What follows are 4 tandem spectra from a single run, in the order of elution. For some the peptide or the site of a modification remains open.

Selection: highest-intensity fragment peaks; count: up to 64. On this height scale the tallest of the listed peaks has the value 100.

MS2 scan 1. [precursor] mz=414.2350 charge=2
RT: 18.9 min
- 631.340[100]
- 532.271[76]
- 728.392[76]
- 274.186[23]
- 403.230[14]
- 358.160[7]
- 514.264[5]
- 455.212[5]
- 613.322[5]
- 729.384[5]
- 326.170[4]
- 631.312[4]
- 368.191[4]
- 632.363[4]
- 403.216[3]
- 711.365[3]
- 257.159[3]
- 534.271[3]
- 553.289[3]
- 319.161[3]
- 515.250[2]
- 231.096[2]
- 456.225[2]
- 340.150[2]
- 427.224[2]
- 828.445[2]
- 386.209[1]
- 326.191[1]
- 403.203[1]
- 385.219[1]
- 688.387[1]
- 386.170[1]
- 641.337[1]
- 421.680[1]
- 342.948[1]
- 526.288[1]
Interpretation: VPVEEVR
Conf.: very strong
Lower-ranked matches: n/a
Molecular formula: C36H62N10O12
Theoretical neutral mass: 826.4549 Da
Error: +0.7 ppm
Organism: Caulobacter vibrioides
Residues whose order the peaks leave open: V6-R7
Explained peaks: y5 = 631.340, y4 = 532.271, y6 = 728.392, y2 = 274.186, y3 = 403.230, int VEE = 358.160, y4-H2O = 514.264, int PVEE = 455.212, int PVE = 326.170, y6-NH3 = 711.365, y2-NH3 = 257.159, y4-NH3 = 515.250, int VEE-H2O = 340.150, y3-H2O = 385.219

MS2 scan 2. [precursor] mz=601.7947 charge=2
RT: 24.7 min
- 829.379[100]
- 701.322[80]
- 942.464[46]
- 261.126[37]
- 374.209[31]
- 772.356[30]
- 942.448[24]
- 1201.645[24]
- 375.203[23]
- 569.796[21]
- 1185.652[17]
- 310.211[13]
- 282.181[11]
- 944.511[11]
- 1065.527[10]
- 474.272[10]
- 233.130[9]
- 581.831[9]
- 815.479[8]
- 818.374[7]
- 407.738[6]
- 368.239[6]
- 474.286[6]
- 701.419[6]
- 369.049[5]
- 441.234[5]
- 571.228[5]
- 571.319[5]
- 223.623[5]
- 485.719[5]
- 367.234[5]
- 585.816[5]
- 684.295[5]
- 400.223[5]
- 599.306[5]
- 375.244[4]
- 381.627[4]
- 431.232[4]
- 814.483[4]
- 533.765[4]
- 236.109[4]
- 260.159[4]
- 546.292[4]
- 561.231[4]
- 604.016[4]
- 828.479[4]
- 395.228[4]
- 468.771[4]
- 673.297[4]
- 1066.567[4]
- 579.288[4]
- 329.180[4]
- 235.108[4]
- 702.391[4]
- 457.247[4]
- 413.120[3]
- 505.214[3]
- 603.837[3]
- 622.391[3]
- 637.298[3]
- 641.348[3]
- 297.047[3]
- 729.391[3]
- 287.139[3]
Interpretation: M(+15.99)LLGAPNDAER
Conf.: very strong
Lower-ranked matches: n/a
Molecular formula: C49H83N15O18S
Theoretical neutral mass: 1201.5761 Da
Error: -1.1 ppm
Organism: Caulobacter vibrioides
Residues whose order the peaks leave open: M1-L2, P6-D8, A9-R11
Explained peaks: y8 = 829.379, y6 = 701.322, y9 = 942.464, b2 = 261.126, b3 = 374.209, y7 = 772.356, y3 = 375.203, precursor-CH4SO^2 = 569.796, b3-CH4SO = 310.211, a2 = 233.130, b4-CH4SO = 367.234, y6-NH3 = 684.295, b4 = 431.232, y2-NH3 = 287.139

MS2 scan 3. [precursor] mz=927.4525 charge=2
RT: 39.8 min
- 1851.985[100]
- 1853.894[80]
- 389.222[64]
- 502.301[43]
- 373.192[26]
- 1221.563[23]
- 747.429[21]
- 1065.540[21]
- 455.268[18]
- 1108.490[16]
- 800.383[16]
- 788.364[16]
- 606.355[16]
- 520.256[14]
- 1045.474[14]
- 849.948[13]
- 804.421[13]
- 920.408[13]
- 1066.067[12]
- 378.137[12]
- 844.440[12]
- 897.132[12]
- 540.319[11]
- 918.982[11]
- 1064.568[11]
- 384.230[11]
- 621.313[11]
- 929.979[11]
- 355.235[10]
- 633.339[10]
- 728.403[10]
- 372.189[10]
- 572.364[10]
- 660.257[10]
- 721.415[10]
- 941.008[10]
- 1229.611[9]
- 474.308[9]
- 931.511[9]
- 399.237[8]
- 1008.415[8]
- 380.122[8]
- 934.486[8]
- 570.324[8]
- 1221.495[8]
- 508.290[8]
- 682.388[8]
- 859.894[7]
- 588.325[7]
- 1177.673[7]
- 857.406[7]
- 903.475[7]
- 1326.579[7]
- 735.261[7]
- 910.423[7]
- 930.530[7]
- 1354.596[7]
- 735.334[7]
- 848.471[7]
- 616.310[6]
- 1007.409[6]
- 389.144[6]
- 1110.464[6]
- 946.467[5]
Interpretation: FLQLMLTSVC(+57.02)EM(+15.99)THK
Conf.: strong
Lower-ranked matches: n/a
Molecular formula: C80H132N20O24S3
Theoretical neutral mass: 1852.8885 Da
Error: +1.0 ppm
Organism: Caulobacter vibrioides
Residues whose order the peaks leave open: F1-Q3, V9-K15
Explained peaks: precursor = 1853.894, b3 = 389.222, b4 = 502.301, int QLM = 373.192, y10 = 1221.563, y9 = 1108.490, y13-H2O^2 = 788.364, y7 = 920.408, int EM(+15.99)T = 378.137, int LQL = 355.235, b5 = 633.339, b6-H2O = 728.403, b3-NH3 = 372.189, a4 = 474.308, b5-NH3 = 616.310, y8 = 1007.409

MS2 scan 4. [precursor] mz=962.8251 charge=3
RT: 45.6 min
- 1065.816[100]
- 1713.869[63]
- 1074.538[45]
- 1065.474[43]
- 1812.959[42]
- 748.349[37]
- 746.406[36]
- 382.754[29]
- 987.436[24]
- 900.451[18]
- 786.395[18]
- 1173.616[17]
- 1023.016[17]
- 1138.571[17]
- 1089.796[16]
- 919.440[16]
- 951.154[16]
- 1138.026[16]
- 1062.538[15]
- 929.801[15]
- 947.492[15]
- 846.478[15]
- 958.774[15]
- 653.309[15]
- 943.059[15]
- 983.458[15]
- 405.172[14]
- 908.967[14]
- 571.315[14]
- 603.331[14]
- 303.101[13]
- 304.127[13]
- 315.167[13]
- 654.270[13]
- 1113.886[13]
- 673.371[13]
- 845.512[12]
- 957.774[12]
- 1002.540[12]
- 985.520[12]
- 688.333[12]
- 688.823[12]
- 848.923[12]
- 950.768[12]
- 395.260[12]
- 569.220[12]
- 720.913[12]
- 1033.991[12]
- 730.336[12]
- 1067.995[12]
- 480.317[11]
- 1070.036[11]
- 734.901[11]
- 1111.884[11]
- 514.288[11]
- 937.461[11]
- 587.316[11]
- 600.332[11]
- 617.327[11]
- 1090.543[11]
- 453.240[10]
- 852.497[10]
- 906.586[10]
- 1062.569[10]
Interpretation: ATTETLMGLGVVPVVNENDTVVTEEIR
Conf.: weak
Lower-ranked matches: n/a
Explained peaks: y15 = 1713.869, b11 = 1074.538, y16 = 1812.959, b7 = 748.349, y6 = 746.406, b9-H2O = 900.451, b12 = 1173.616, y17-H2O^2 = 947.492, y5-H2O^2 = 315.167, y15-NH3^2 = 848.923, b7-H2O = 730.336

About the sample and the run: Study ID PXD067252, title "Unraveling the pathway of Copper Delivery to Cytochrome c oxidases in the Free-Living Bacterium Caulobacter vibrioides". Sample from Caulobacter vibrioides NA1000. Sample details: strain: NA1000; material: whole cells. The enzyme used for digestion was trypsin. These spectra were measured on timsTOF Pro.